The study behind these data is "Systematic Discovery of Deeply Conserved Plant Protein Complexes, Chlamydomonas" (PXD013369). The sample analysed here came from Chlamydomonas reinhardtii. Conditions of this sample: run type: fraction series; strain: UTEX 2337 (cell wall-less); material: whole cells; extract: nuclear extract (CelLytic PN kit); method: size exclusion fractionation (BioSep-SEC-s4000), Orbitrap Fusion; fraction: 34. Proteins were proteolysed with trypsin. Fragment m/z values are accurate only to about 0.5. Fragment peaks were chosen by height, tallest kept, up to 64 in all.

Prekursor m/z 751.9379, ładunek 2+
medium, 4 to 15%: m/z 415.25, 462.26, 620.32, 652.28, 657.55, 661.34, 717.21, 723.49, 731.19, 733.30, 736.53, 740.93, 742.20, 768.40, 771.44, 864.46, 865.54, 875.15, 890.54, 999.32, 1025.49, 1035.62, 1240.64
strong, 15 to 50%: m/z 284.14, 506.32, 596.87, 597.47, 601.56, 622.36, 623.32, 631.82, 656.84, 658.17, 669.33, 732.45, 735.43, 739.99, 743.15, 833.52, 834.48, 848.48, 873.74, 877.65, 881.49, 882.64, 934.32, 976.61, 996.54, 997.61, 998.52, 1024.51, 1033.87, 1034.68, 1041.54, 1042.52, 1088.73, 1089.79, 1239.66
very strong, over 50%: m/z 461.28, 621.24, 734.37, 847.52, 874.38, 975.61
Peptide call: STLLLKDATLNSVK
Confidence in the match: 99%
Monoisotopic mass: 1501.8716 Da; Mass error: -6.9 ppm; Intensity explained: 28%; Bonds covered: 7 of 13; Protein: Uncharacterized protein (CHLRE_10g463370v5, A0A2K3DC16); Position in protein: 63-76; Organism: Chlamydomonas reinhardtii; Measured neutral mass: 1501.861 Da; Order not fixed by the main ion series: S1-T2, T9-K14
Matched peaks: 284.14 b3-H2O, 415.25 b4, 601.56 y11^2, 658.17 y12^2, 661.34 y6, 732.45 y7, 743.15 precursor-H2O^2, 771.44 b7, 847.52 y8, 848.48 y8 iso1, 975.61 y9, 976.61 y9 iso1, 1088.73 y10, 1089.79 y10 iso1, 1239.66 b12-H2O, 1240.64 b12-H2O iso1